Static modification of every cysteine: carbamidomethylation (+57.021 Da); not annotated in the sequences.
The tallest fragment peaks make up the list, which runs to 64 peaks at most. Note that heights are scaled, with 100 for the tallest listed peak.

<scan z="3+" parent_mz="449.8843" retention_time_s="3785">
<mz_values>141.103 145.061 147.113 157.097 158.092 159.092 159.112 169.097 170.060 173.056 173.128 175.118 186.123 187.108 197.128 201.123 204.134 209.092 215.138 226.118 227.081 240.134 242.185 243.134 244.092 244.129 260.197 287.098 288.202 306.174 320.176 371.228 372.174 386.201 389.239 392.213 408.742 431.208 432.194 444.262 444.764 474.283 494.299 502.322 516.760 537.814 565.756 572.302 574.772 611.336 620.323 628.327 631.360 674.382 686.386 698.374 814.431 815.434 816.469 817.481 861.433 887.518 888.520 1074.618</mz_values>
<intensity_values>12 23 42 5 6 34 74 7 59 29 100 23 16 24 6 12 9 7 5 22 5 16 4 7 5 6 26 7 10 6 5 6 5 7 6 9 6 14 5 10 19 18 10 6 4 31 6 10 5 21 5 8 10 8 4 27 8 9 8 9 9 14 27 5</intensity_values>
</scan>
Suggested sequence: SLDGNYSHWIR
Confidence: 99%
Molecular formula: C60H86N18O18; Calculated mass: 1346.6367 Da; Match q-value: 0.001; Organism: Cupriavidus metallidurans; Neutral mass: 1346.631 Da; Order taken from the database: S1-L2, D3-N5
Peaks accounted for:
158.092	y1-17
159.092	immonium W
173.128	a2
175.118	y1
201.123	b2
287.098	internal-DGN
288.202	y2
306.174	y4(2+)
474.283	y3
565.756	y9-17(2+)
611.336	y4
698.374	y5
861.433	y6

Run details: The sample under study is from Cupriavidus metallidurans CH34. The sample: medium: Tris-buffered mineral salt medium with sodium gluconate. Proteins were subjected to digestion with trypsin. These are HCD spectra acquired on Orbitrap Exploris 480.